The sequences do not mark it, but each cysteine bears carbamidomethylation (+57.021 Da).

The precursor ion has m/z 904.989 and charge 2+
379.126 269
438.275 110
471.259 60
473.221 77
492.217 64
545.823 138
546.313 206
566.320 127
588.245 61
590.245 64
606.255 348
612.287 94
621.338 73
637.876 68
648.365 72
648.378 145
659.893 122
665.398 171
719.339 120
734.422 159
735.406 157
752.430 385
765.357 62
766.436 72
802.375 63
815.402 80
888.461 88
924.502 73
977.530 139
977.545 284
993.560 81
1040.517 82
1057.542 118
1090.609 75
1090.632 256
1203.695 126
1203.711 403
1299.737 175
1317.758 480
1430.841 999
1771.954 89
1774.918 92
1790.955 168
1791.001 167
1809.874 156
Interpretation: VGPALNLSPQLINLMND (confidence 99%)
Share of listed intensity explained: 67%
From protein: Uncharacterized protein (A0A6M4B741)
Protein positions: 469-485
Measured neutral mass: 1807.963 Da
Peptide ends: one end was not made by the enzyme
Annotation:
379.126 y3
438.275 b5
473.221 int. NLMN
492.217 y4
588.245 y5-H2O
606.255 y5
648.378 b7-NH3
665.398 b7
719.339 y6
734.422 b8-H2O
735.406 b8-NH3
752.430 b8
815.402 y7-NH3
977.545 b10
1040.517 y9-NH3
1057.542 y9
1090.632 b11
1203.711 b12
1299.737 b13-H2O
1317.758 b13
1430.841 b14

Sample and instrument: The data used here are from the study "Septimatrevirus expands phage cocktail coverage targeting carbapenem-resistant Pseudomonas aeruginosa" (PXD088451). Digestion enzyme: trypsin. The instrument was timsTOF HT.